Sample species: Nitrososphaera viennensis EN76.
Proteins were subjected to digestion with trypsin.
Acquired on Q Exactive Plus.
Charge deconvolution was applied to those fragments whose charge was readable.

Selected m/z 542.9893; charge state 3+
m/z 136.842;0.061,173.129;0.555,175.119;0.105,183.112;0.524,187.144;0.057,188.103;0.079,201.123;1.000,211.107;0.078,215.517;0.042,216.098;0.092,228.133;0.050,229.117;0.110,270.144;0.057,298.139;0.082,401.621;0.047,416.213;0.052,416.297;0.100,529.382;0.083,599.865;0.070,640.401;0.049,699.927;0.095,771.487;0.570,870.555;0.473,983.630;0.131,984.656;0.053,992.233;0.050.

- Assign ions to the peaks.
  [(175.119, "y1"), (416.297, "y3"), (529.382, "y4"), (771.487, "y6"), (870.555, "y7"), (983.630, "y8"), (599.865, "y10²⁺"), (699.927, "y12²⁺"), (229.117, "b2"), (211.107, "b2-H2O"), (298.139, "b3-H2O"), (201.123, "a2"), (188.103, "int(NT-CO)"), (216.098, "int(NT)"), (228.133, "int(LN)"), (416.213, "int(SLNT)")]

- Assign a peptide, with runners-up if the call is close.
  EVSLNTLVNQILKR, probability 0.99

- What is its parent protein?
  Uncharacterized protein (NVIE_017750, A0A060HHG0), residues 63 to 76.

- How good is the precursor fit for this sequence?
  The error is -0.2 ppm, given a calculated m/z of 542.9894.

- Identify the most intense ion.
  The ion at m/z 201.123 is a2, corresponding to the first 2 residues (EV), charge 1+, minus CO.

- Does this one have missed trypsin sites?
  1: after K13.